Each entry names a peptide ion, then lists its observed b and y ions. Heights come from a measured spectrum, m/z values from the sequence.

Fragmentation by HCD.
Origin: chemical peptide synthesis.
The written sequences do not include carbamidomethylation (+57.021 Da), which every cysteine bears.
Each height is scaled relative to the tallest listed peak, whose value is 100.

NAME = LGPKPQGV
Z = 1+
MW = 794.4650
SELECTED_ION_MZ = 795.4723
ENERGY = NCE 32
268.166(8) b3
303.166(2) y3
396.261(26) b4
400.219(100) y4
493.313(7) b5
528.314(7) y5
621.372(16) b6
625.367(33) y6
678.393(9) b7
682.388(16) y7
END

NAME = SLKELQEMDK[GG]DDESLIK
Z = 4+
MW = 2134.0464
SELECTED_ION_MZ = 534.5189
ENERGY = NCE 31
147.113(100) y1
201.123(61) b2
260.197(49) y2
286.176(5) b5++
329.218(11) b3
350.205(17) b6++
373.281(18) y3
414.727(5) b7++
458.261(47) b4
460.313(51) y4
531.277(41) y8++
571.345(70) b5
588.791(55) y9++
645.651(36) y15+++
654.311(56) y10++
699.404(27) b6
704.383(51) y6
718.832(15) y11++
773.856(9) b12++
819.409(86) y7
828.446(17) b7
839.404(11) y13++
1061.547(13) y8
1176.574(14) y9
END

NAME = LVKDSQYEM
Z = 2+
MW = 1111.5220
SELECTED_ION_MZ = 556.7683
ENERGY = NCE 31
150.058(100) y1
213.160(37) b2
279.101(17) y2
336.190(7) b6++
417.721(10) b7++
456.282(10) b4
482.243(10) b8++
543.314(3) b5
671.372(60) b6
834.436(47) b7
900.377(73) y7
963.478(27) b8
999.445(13) y8
END

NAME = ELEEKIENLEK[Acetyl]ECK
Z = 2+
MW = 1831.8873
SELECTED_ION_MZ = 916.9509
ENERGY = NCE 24
243.134(12) b2
307.143(48) y2
436.186(21) y3
606.292(46) y4
629.314(17) b5
666.845(16) y10++
731.366(45) y11++
735.334(19) y5
742.398(62) b6
795.888(60) y12++
852.430(21) y13++
871.441(21) b7
962.461(47) y7
1091.504(100) y8
1204.588(87) y9
1461.725(20) y11
END